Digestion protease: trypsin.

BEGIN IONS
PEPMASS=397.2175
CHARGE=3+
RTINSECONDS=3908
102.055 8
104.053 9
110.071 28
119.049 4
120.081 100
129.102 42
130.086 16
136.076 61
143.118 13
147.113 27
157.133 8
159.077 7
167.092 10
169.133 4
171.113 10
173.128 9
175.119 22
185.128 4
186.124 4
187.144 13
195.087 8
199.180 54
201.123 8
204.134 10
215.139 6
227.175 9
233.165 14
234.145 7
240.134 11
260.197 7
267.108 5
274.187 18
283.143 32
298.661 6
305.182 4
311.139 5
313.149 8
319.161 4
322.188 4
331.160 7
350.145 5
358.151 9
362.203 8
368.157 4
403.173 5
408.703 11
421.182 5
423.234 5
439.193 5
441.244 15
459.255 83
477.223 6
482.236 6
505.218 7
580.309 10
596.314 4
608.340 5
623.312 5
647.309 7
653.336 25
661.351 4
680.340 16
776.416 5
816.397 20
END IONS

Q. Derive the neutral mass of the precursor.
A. 1188.631 Da, the result of (m/z minus 1.00728) times 3.

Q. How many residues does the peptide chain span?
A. Peptide length = 11 residues.

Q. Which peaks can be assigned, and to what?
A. Imm-H = 110.071 | Imm-F = 120.081 | y1-H2O = 129.102 | y1-NH3 = 130.086 | Imm-Y = 136.076 | y1 = 147.113 | internal GT = 159.077 | internal GH-CO = 167.092 | y2-H2O = 186.124 | internal GH = 195.087 | a2 = 199.180 | y2 = 204.134 | b2 = 227.175 | internal FY-CO = 283.143 | y6++ = 298.661 | y3 = 305.182 | internal FY = 311.139 | internal PGTG = 313.149 | internal YGH = 358.151 | y4 = 362.203 | internal FYG = 368.157 | y8++ = 408.703 | y5-H2O = 441.244 | y5 = 459.255 | y9++ = 482.236 | internal FYGH = 505.218 | y6 = 596.314 | y7 = 653.336 | y8 = 816.397

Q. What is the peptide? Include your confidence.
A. IIFYGHPGTGK - 99%

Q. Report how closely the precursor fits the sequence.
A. The calculated m/z equals 397.2170; accordingly, the error equals +1.3 ppm.